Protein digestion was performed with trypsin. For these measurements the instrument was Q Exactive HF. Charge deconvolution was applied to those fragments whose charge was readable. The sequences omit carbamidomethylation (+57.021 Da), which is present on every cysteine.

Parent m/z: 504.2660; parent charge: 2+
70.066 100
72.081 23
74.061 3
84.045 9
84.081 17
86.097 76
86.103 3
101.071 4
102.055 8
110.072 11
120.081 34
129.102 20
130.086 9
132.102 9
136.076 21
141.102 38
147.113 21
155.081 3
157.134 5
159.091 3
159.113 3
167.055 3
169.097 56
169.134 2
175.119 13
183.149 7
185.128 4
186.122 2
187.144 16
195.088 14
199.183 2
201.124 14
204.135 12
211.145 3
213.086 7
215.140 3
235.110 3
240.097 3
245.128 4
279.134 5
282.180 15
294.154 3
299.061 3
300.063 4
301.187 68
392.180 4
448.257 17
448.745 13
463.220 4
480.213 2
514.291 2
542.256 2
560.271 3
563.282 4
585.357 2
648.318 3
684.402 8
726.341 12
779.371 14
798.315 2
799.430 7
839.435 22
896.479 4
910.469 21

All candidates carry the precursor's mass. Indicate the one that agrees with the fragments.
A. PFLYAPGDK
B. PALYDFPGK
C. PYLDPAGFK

Best fit: B

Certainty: 0.90
Assigned peaks: Imm-P = 70.07, Imm-K-NH3 = 84.08, Imm-L/I = 86.10, Imm-F = 120.08, y1-H2O+ = 129.10, y1-NH3+ = 130.09, Imm-Y = 136.08, a2+ = 141.10, y1+ = 147.11, internal PG = 155.08, internal AL-CO = 157.13, b2+ = 169.10, internal AL = 185.13, y2-H2O+ = 186.12, y2+ = 204.14, internal FP = 245.13, b3+ = 282.18, y3+ = 301.19, internal LYD = 392.18, y4+ = 448.26, internal ALYD = 463.22, b5-H2O+ = 542.26, b5+ = 560.27, y5+ = 563.28, y6+ = 726.34, y7+ = 839.44, y8+ = 910.47